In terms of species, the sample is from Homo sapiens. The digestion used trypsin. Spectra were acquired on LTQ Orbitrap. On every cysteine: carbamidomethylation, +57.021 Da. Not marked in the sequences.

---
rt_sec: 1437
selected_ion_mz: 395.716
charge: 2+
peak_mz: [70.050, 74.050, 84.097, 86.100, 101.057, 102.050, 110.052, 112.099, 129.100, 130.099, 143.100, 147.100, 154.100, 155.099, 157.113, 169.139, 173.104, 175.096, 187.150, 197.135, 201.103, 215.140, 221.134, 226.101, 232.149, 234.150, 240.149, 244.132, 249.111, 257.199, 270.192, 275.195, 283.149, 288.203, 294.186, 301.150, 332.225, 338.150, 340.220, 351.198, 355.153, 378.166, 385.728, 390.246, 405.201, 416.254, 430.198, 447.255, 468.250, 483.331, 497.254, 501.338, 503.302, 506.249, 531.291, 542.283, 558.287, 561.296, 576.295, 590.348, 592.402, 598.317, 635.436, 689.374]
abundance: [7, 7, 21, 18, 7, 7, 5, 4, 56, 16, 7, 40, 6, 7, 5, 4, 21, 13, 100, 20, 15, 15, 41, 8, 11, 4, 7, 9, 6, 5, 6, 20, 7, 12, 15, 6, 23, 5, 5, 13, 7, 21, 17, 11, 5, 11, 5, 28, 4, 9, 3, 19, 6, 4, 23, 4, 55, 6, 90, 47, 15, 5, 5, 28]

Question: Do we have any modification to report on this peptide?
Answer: No modification to report.

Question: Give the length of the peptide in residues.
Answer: Number of residues: 7.

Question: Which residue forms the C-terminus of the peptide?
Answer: Residue: lysine (K).

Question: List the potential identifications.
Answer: TLEDGKK
Confidence: 90%

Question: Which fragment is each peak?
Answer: 332.225 is y3; 447.255 is y4; 576.295 is y5; 689.374 is y6; 215.140 is b2; 129.100 is y1-H2O; 558.287 is y5-H2O; 301.150 is int DGK

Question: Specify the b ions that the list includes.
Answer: b2.

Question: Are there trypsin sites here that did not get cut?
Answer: The number of missed sites is 1: after K6.

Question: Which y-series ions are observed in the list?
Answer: y3, y4, y5 and y6.